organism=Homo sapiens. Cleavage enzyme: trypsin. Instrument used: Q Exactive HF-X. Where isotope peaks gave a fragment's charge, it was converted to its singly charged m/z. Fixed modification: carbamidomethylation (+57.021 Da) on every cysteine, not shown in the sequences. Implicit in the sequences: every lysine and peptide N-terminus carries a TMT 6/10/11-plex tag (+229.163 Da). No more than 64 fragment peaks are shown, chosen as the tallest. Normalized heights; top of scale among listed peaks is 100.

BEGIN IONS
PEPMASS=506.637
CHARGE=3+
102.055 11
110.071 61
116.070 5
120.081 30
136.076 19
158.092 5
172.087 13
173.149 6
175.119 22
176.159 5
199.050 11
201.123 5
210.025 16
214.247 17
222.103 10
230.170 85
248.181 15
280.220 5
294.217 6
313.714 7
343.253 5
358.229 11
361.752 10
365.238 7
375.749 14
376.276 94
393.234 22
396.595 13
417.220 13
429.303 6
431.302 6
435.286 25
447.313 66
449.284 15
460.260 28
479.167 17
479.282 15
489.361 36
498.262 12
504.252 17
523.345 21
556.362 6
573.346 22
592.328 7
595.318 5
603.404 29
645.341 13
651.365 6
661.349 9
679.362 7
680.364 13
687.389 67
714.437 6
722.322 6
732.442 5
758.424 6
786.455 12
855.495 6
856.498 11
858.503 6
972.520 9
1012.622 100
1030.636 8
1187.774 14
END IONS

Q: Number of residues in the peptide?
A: Number of residues: 10.

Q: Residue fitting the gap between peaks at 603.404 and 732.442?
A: That is a gap of 129.038, so it matches glutamate (E) (residue mass 129.043).

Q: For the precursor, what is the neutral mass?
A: Taking the proton mass 1.00728 off the m/z and then multiplying by 3 gives 1516.889 Da.

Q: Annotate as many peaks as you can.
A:
y1 +K: 376.276
y2 +A: 447.313
y4 +GV: 603.404
y5 +E: 732.442
b2 +TE: 460.260
b3 +I: 573.346
b4 +N: 687.389
b5 +V: 786.455
b7 +EG: 972.520
y2-H2O: 429.303
y5-H2O: 714.437
immonium E: 102.055
intact tag: 230.170

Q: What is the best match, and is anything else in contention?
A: TEINVEGVAK
Confidence: confident, 99%